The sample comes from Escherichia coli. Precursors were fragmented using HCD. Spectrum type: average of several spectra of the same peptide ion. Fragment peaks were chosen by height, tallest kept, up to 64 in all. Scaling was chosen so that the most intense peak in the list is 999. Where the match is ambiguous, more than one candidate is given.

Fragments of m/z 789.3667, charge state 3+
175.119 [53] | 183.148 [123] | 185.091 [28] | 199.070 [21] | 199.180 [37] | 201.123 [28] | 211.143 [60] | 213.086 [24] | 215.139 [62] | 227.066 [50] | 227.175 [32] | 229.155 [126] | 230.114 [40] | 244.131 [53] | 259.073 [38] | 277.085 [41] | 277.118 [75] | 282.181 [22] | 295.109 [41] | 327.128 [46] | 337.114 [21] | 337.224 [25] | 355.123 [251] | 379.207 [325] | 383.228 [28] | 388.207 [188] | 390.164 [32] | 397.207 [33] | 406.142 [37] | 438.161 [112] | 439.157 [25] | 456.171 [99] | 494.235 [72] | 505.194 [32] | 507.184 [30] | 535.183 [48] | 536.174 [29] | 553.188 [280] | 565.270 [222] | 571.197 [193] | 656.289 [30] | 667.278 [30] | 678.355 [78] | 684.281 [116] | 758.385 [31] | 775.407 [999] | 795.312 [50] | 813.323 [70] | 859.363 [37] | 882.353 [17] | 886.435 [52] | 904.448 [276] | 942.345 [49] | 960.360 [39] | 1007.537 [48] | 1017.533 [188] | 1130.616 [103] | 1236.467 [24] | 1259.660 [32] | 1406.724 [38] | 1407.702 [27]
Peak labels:
175.119  y1 +R
379.207  y3 +GF
494.235  y4 +D
565.270  y5 +A
678.355  y6 +I
775.407  y7 +P
388.207  y7 2+
904.448  y8 +E
1017.533  y9 +L
1130.616  y10 +L
1259.660  y11 +E
1406.724  y12 +F
227.066  b2 +Q[-17.0265]D
355.123  b3 +Q
456.171  b4 +T
571.197  b5 +D
684.281  b6 +I
813.323  b7 +E
960.360  b8 +M[+15.9949]
1236.467  b10 +FE
758.385  y7-NH3
886.435  y8-H2O
337.114  b3-H2O
438.161  b4-H2O
553.188  b5-H2O
795.312  b7-H2O
942.345  b8-H2O
199.070  a2
327.128  a3
656.289  a6
183.148  int(PI-CO)
199.180  int(LL-CO)
211.143  int(PI)
227.175  int(LL)
230.114  int(QT)
259.073  int(EM[+15.9949]-H2O)
277.085  int(EM[+15.9949])
277.118  int(FE)
282.181  int(PIA)
295.109  int(M[+15.9949]F)
390.164  int(IEM[+15.9949])
397.207  int(PIAD)
505.194  int(DIEM[+15.9949])
439.157  b4-H2O iso1
Hits:
  Q[-17.0265]DQTDIEM[+15.9949]FELLEPIADGFR - 0.99
Theoretical neutral mass: 2365.0784 Da; Intensity explained: 88%; Backbone bonds with an ion: 17 of 19